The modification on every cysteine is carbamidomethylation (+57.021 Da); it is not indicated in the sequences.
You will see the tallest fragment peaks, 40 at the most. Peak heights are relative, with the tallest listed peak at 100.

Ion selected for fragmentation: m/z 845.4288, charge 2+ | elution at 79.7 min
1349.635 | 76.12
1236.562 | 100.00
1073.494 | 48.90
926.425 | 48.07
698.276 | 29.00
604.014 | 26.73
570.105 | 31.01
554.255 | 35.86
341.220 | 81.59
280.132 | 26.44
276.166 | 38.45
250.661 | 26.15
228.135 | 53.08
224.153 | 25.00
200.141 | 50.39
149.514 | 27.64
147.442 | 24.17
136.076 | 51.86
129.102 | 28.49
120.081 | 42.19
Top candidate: NLLIYFSGLDYDTR
Probability: 0.99
Formula: C78H116N18O24
Monoisotopic mass: 1688.8410 Da
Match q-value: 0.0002
Measured neutral mass: 1688.843 Da
Order not shown by the fragments: N1-L2, S7-D10, Y11-D12, T13-R14
Assignments:
1349.635 | 76.12 y11+
1236.562 | 100.00 y10+
1073.494 | 48.90 y9+
926.425 | 48.07 y8+
698.276 | 29.00 ?
604.014 | 26.73 ?
570.105 | 31.01 ?
554.255 | 35.86 y4+
341.220 | 81.59 b3+
280.132 | 26.44 ?
276.166 | 38.45 y2+
250.661 | 26.15 ?
228.135 | 53.08 b2+
224.153 | 25.00 ?
200.141 | 50.39 a2+
149.514 | 27.64 ?
147.442 | 24.17 ?
136.076 | 51.86 imm Y
129.102 | 28.49 ?
120.081 | 42.19 imm F

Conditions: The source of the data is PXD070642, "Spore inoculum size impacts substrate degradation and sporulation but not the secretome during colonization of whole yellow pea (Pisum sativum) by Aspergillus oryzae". Species listed for the study: Lathyrus oleraceus and Aspergillus oryzae RIB40. The sample: material: aqueous extract of colonized pea; time: 7 days; medium: whole yellow pea (solid-state fermentation). Digestion was done with trypsin. Mass spectrometer used: Orbitrap Exploris 480.